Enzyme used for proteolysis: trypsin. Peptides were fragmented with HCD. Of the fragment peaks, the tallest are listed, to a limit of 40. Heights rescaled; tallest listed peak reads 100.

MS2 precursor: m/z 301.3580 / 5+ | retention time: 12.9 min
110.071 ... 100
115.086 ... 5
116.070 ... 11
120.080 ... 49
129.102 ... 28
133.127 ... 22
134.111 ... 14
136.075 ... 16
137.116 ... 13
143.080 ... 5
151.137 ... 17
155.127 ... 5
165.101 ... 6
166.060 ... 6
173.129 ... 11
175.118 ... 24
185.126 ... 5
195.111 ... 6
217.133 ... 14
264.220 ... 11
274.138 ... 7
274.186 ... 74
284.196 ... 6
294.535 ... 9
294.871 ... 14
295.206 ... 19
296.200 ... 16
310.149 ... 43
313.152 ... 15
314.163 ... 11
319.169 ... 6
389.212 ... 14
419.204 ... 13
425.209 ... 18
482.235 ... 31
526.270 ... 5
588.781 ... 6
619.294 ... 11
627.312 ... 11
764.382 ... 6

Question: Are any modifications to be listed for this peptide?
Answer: No, none to report.

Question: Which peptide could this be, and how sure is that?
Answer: TKPFQHHTHDVR
Probability correct: 0.99
Not ruled out: n/a

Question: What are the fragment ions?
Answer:
* 110.07 = Imm-H
* 120.08 = Imm-F
* 175.12 = y1
* 195.11 = y3²⁺
* 274.19 = y2
* 314.16 = y5²⁺
* 389.21 = y3
* 425.21 = y10³⁺
* 526.27 = y4
* 588.78 = y9²⁺
* 627.31 = y5
* 764.38 = y6

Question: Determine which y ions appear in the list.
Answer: y1, y2, y3, y4, y5, y6, y9 and y10.